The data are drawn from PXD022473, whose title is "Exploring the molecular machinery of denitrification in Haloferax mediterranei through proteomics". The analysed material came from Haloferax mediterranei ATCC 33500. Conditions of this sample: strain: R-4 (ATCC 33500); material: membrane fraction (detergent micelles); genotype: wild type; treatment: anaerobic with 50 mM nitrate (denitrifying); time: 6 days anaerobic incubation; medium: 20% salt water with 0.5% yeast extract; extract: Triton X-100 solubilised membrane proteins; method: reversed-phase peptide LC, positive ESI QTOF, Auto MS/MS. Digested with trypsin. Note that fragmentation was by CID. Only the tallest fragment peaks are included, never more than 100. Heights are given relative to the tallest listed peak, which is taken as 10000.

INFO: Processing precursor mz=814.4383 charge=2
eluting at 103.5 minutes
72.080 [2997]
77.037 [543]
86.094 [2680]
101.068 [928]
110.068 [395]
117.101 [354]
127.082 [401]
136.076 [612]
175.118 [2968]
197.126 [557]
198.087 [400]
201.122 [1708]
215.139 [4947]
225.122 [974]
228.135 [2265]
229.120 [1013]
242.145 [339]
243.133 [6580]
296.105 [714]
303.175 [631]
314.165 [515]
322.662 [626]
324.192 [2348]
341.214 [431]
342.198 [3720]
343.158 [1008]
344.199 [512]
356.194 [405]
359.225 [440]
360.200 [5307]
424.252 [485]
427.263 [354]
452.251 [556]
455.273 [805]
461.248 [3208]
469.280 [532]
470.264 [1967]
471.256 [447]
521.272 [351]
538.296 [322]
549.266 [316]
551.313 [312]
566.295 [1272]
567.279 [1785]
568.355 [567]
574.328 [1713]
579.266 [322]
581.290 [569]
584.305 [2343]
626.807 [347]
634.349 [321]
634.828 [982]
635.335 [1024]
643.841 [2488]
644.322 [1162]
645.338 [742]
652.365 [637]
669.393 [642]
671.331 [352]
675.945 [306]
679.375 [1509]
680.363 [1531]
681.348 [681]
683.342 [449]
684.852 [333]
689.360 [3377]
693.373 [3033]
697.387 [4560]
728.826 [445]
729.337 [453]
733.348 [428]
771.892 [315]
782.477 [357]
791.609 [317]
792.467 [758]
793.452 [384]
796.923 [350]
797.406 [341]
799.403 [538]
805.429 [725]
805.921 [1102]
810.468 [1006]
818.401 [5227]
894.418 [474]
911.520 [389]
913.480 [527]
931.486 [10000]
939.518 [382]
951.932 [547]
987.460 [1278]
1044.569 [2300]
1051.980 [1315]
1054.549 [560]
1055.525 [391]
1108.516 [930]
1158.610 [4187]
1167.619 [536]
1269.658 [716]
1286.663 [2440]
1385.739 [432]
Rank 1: EIVQNILEDLTGQR, probability 60% / ELVQNILEDLTGQR, probability 35%
The sequence fits with Ile and with Leu.
Neutral mass: 1626.862 Da
Fragment annotation for the leading candidate: 175.118 -> y1, 303.175 -> y2, 360.200 -> y3, 461.248 -> y4, 574.328 -> y5, 689.360 -> y6, 818.401 -> y7, 931.486 -> y8, 1044.569 -> y9, 1158.610 -> y10, 1286.663 -> y11, 643.841 -> y11++, 1385.739 -> y12, 693.373 -> y12++, 243.133 -> b2, 342.198 -> b3, 470.264 -> b4, 584.305 -> b5, 697.387 -> b6, 810.468 -> b7, 939.518 -> b8, 1054.549 -> b9, 1167.619 -> b10, 913.480 -> y8-H2O, 1269.658 -> y11-NH3, 634.828 -> y11-H2O++, 635.335 -> y11-NH3++, 684.852 -> y12-NH3++, 225.122 -> b2-H2O, 324.192 -> b3-H2O, 452.251 -> b4-H2O, 566.295 -> b5-H2O, 567.279 -> b5-NH3, 679.375 -> b6-H2O, 680.363 -> b6-NH3, 792.467 -> b7-H2O, 793.452 -> b7-NH3, 215.139 -> a2, 669.393 -> a6, 782.477 -> a7, 911.520 -> a8, 805.429 -> prec-H2O++, 805.921 -> prec-NH3++, 201.122 -> internal DL-CO, 228.135 -> internal VQ, 229.120 -> internal DL, 356.194 -> internal QNI, 469.280 -> internal QNIL, 72.080 -> immonium V, 86.094 -> immonium L/I